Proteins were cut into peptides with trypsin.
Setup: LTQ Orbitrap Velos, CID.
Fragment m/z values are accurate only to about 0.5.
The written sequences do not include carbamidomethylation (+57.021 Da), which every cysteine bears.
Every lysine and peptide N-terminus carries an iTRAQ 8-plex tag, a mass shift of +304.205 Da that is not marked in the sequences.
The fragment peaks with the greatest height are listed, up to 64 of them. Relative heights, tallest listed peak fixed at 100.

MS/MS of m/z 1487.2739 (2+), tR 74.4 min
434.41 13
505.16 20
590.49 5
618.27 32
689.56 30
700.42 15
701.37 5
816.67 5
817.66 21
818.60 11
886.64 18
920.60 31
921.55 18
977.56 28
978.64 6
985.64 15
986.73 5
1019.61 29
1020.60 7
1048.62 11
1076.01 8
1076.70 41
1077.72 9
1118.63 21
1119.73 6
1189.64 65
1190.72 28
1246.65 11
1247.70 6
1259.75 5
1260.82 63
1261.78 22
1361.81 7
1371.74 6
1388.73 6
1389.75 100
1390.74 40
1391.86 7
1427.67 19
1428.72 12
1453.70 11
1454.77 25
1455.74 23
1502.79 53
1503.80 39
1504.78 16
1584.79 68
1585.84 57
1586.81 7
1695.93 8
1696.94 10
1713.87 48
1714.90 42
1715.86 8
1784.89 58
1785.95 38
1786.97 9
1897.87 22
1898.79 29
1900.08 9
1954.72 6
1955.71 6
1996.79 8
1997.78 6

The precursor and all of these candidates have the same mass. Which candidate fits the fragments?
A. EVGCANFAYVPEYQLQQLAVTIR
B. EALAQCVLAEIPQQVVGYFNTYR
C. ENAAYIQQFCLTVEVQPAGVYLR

EALAQCVLAEIPQQVVGYFNTYR, labeled B. Matched b and y ion counts: 4 for A, 22 for B and 1 for C.

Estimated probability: 0.99
Matched peaks: b1 434.41; b2 505.16; a3 590.49; b3 618.27; b4 689.56; y5 700.42; y5 isotope 701.37; b5 817.66; b5 isotope 818.60; y7 920.60; y7 isotope 921.55; b6 977.56; b6 isotope 978.64; y8 1019.61; y8 isotope 1020.60; a7 1048.62; b7 1076.70; b7 isotope 1077.72; y9 1118.63; y9 isotope 1119.73; b8 1189.64; b8 isotope 1190.72; y10 1246.65; y10 isotope 1247.70; b9 1260.82; b9 isotope 1261.78; a10 1361.81; b10-H2O 1371.74; b10 1389.75; b10 isotope 1390.74; y12-H2O 1453.70; y12-NH3 1454.77; y12-NH3 isotope 1455.74; b11 1502.79; b11 isotope 1503.80; y13 1584.79; y13 isotope 1585.84; y14-H2O 1695.93; y14-NH3 1696.94; y14 1713.87; y14 isotope 1714.90; y15 1784.89; y15 isotope 1785.95; y16 1897.87; y16 isotope 1898.79; y17 1996.79; y17 isotope 1997.78